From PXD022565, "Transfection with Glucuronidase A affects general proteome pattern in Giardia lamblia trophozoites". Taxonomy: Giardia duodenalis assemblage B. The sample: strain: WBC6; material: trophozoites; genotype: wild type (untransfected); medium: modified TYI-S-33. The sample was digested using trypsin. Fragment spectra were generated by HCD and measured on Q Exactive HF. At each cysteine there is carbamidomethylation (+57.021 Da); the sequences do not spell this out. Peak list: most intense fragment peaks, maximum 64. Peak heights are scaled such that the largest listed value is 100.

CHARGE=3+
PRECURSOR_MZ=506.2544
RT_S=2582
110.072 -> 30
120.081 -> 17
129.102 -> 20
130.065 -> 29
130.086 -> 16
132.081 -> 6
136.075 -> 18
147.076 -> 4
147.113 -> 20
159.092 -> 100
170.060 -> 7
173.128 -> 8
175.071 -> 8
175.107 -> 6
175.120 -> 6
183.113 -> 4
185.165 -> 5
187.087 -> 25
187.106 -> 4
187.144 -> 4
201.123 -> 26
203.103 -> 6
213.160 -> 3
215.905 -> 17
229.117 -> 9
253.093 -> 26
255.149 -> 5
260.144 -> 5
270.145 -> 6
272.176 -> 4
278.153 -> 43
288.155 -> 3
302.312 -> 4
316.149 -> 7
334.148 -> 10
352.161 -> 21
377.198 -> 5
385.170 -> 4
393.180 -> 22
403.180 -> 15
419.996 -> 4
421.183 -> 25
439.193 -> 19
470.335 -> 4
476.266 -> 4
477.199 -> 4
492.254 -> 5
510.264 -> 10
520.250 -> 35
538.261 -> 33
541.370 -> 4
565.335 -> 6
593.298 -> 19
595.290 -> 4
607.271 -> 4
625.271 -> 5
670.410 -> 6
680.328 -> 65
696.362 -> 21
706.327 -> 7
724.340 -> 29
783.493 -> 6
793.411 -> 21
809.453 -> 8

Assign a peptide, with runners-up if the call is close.
* HDVSVWLSSIDMK, probability 0.99

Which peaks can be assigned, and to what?
y1 147.113
y2 278.153
y3 393.180
y5 593.298
y6 680.328
y7 793.411
b2 253.093
b3 352.161
b4 439.193
b5 538.261
b6 724.340
y1-H2O 129.102
y1-NH3 130.086
y2-H2O 260.144
b3-H2O 334.148
b4-H2O 421.183
b5-H2O 520.250
b6-H2O 706.327
a5 510.264
internal SS-CO 147.076
internal LS-CO 173.128
internal SS 175.071
internal LS-H2O 183.113
internal VS 187.106
internal LS 201.123
internal ID 229.117
internal LSS-H2O 270.145
internal LSS 288.155
internal SID 316.149
internal SSID 403.180
H immonium 110.072
W immonium 159.092

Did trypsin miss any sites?
Zero.